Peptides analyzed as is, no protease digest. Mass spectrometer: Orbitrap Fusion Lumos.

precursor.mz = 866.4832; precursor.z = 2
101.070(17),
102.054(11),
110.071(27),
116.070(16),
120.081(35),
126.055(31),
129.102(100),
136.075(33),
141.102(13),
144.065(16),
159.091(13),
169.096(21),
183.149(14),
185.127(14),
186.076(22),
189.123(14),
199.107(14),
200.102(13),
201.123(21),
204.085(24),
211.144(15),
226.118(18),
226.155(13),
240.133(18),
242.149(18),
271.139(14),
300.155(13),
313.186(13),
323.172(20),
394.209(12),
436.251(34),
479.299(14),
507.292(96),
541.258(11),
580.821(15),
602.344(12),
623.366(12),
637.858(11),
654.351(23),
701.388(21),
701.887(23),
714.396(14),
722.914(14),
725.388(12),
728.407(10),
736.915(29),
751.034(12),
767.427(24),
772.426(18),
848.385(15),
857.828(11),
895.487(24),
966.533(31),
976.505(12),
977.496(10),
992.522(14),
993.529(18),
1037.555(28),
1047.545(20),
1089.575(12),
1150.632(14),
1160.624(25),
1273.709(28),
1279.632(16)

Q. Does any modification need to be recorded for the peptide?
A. Modifications to report: none.

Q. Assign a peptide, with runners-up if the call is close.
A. APGPALPKEDALLQAALG
Posterior probability: 0.99

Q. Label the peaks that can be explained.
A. imm. Q (101.070) | imm. E (102.054) | a2+ (141.102) | b2+ (169.096) | y2+ (189.123) | b3+ (226.118) | y3-H2O+ (242.149) | int QAA (271.139) | int DAL (300.155) | y4-H2O+ (313.186) | b4+ (323.172) | b5+ (394.209) | int PGPAL (436.251) | a6+ (479.299) | b6+ (507.292) | int PKEDA (541.258) | b12++ (580.821) | b14++ (701.388) | b14++ 13C (701.887) | b15++ (736.915) | b16++ (772.426) | b10+ (976.505) | b11+ (1047.545) | b12+ (1160.624) | b13+ (1273.709)

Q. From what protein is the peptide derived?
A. Chemosensory protein 7 (CSP7, A0A7T3UZC3), residues 189 to 206; the same sequence is also encoded elsewhere (other genes: 1).

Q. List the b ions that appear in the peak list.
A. b2, b3, b4, b5, b6, b10, b11, b12, b13, b14, b15 and b16.

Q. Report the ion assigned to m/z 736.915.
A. m/z 736.915 is b15++: the first 15 residues (APGPALPKEDALLQA), charge 2+.

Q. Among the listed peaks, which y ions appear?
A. y2.